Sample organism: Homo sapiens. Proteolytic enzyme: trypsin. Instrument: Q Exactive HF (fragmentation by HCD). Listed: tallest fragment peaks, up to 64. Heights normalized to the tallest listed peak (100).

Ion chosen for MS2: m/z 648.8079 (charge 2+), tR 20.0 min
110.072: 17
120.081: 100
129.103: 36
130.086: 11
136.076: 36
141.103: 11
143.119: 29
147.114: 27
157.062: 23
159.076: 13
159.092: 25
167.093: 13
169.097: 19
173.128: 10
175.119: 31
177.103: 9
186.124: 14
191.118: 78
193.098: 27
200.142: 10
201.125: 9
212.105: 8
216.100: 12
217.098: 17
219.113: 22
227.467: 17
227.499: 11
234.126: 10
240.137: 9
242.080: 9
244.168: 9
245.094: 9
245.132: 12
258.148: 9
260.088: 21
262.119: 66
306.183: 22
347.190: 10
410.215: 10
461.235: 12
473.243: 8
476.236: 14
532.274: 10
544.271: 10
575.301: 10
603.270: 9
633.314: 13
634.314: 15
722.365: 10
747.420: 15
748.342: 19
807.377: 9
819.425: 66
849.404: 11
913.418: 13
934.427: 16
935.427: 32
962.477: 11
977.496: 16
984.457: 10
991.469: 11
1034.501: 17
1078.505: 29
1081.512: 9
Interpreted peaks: 147.114 = y1 +K, 347.190 = y3 +AE, 476.236 = y4 +E, 575.301 = y5 +V, 722.365 = y6 +F, 819.425 = y7 +P, 410.215 = y7(2+), 991.469 = y8 +D(cam), 1078.505 = y9 +S, 219.113 = b2 +AF, 129.103 = y1-H2O, 130.086 = y1-NH3, 258.148 = y2-H2O, 191.118 = a2, 120.081 = Imm-F
Proposed peptide: AFSD(cam)PFVEAEK
Match confidence: highly likely
Competing matches: -
Formula: C59H85N13O20 | Monoisotopic mass: 1295.6034 Da | Share of listed intensity explained: 36% | Protein: Heat shock 70 kDa protein 4 (HSPA4, P34932) | Taxon: Homo sapiens